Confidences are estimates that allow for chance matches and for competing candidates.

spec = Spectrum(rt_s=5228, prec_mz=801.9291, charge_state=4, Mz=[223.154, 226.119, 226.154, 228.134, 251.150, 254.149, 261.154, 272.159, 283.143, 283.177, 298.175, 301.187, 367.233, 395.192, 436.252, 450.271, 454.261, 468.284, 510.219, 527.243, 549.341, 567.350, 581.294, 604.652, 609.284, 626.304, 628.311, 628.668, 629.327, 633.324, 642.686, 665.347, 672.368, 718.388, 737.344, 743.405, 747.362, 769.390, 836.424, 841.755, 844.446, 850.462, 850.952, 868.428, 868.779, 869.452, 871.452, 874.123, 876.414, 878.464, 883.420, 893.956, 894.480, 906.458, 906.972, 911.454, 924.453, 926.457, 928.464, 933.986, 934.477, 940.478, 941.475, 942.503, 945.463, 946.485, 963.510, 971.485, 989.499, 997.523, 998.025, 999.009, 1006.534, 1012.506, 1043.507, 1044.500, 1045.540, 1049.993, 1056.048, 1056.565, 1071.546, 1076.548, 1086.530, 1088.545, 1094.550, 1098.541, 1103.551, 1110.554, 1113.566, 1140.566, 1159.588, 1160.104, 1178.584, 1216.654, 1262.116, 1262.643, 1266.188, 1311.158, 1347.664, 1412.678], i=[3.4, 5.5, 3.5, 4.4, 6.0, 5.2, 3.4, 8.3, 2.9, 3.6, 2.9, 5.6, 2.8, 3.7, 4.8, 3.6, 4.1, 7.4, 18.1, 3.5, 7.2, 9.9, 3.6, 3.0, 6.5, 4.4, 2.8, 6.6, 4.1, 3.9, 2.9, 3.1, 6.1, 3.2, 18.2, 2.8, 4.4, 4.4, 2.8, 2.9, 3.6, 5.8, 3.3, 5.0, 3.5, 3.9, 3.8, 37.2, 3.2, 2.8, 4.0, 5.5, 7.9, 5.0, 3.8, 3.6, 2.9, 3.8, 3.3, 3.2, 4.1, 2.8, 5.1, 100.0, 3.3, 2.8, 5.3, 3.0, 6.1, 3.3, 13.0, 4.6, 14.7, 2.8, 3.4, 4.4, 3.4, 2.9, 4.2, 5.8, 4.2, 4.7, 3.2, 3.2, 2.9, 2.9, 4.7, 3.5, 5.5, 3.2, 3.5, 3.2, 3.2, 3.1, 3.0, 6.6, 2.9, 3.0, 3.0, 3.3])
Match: VATLTVPPAEDVQPSAQQLELLELEMRAR, high, 90%
Mods: none
Elemental formula: C139H234N38O46S
Monoisotopic mass: 3203.6860 Da
Error: +0.4 ppm
Matched intensity: 45%
Species: Mus musculus
Neutral mass: 3203.687 Da
Assigned peaks: y16^2+ = 942.503, y23^3+ = 874.123, int(PPAED) = 510.219, y17^2+ = 1006.534, y17-NH3^2+ = 998.025, b6-H2O = 567.350, b3 = 272.159, b5-H2O = 468.284, y16^3+ = 628.668, int(PPAEDV) = 609.284, y14^2+ = 850.462, y19^2+ = 1113.566, b3-H2O = 254.149, b11-H2O = 1076.548, y18^2+ = 1056.048, int(PPAE) = 395.192, y17-H2O^2+ = 997.523, y16-NH3^2+ = 933.986, y22^3+ = 841.755, int(TVP) = 298.175, b4-H2O = 367.233

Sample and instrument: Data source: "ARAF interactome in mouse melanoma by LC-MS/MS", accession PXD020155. Sample: Mus musculus. Experimental condition: strain: NRAS-mutated mouse melanoma cells; material: cultured melanoma cells; medium: HAM F-12 with 10% fetal bovine serum; extract: anti-ARAF immunoprecipitation, on-bead tryptic digest. Protein digestion was performed with trypsin. Fragmentation by HCD; spectra measured on Q Exactive HF-X.